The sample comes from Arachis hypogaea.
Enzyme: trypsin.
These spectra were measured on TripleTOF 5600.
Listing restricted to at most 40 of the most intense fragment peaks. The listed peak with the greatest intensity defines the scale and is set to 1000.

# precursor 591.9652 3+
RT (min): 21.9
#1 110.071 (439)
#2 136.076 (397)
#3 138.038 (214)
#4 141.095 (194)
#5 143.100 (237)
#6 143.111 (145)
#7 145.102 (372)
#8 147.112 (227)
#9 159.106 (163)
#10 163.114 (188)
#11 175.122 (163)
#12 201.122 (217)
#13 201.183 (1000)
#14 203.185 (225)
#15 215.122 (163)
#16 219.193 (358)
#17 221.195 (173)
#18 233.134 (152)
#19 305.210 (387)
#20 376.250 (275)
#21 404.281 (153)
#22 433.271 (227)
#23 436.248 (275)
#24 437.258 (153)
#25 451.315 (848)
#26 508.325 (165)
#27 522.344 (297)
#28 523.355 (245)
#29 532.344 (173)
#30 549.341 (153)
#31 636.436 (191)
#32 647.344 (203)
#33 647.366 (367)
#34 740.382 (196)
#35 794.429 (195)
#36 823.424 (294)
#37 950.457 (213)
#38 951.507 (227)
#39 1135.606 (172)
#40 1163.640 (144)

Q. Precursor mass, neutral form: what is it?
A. A neutral mass of 1772.874 Da follows from (m/z − 1.00728) × 3.

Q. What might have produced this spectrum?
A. (+304.21)-AGVDINC(+57.02)GTYMLR
Confidence: 99%
Alternatives: nothing close

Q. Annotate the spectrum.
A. immonium Y 136.076 | y1 175.122 | b1 376.250 | b2 433.271 | b3 532.344 | b4 647.366 | y6 740.382

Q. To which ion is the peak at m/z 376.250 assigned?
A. The peak at m/z 376.250 is b1: the first residue (A), charge 1+.

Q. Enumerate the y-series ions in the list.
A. y1 and y6.